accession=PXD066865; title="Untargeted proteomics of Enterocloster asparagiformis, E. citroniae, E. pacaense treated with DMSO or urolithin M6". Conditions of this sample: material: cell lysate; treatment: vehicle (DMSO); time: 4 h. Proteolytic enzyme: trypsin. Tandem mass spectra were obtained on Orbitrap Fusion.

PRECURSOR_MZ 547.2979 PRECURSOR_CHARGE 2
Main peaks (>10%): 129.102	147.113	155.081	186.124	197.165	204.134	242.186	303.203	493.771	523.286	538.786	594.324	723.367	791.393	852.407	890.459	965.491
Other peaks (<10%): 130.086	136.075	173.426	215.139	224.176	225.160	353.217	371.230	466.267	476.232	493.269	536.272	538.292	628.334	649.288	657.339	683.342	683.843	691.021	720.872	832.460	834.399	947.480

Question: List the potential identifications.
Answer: KLEEAGYVGK
Est. probability: 99%

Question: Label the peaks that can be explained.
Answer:
129.10,y1-H2O
130.09,y1-NH3
136.08,Imm-Y
147.11,y1
186.12,y2-H2O
204.13,y2
224.18,b2-H2O
225.16,b2-NH3
242.19,b2
303.20,y3
353.22,b3-H2O
371.23,b3
466.27,y4
523.29,y5
538.29,precursor-H2O(2+)
538.79,precursor-NH3(2+)
594.32,y6
628.33,b6
723.37,y7
791.39,b7
834.40,y8-H2O
852.41,y8
890.46,b8
947.48,b9
965.49,y9

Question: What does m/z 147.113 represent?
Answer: Ion: y1. m/z: 147.113. Corresponds to the last residue (K), charge 1+.